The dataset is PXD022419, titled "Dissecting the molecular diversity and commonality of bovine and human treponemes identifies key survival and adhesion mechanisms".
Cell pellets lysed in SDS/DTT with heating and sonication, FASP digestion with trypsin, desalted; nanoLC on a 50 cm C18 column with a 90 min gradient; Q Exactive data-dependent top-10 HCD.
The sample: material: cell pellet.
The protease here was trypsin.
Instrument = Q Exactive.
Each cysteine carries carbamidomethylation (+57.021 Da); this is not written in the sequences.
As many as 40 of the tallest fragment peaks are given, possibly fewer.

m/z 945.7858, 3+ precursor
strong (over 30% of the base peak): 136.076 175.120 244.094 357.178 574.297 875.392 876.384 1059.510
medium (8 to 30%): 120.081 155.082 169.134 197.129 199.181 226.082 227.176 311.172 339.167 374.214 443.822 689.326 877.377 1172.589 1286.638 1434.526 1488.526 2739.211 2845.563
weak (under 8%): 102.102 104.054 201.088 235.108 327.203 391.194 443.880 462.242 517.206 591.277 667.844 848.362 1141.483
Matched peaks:
175.120 → y1 +R
374.214 → y3 +QA
574.297 → y5 +AE
689.326 → y6 +D
875.392 → y8 +GE
1059.510 → y10 +LA
1172.589 → y11 +L
244.094 → b2 +EN
357.178 → b3 +I
591.277 → b5 +YA
226.082 → b2-18
339.167 → b3-18
155.082 → int. GP
169.134 → int. PV-28
197.129 → int. PV
199.181 → int. IL-28
201.088 → int. AE
227.176 → int. IL
235.108 → int. YA
104.054 → immonium M
136.076 → immonium Y
ID: ENIYAEAGMGCTGPVILLAGEDAEQAR - 0.90
Mass error: +5.0 ppm | Matched intensity: 72% | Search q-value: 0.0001 | Stretches of unproven order: E1-N2, Y4-A5, E6-I16, L18-A19, G20-E21, A23-E24, Q25-A26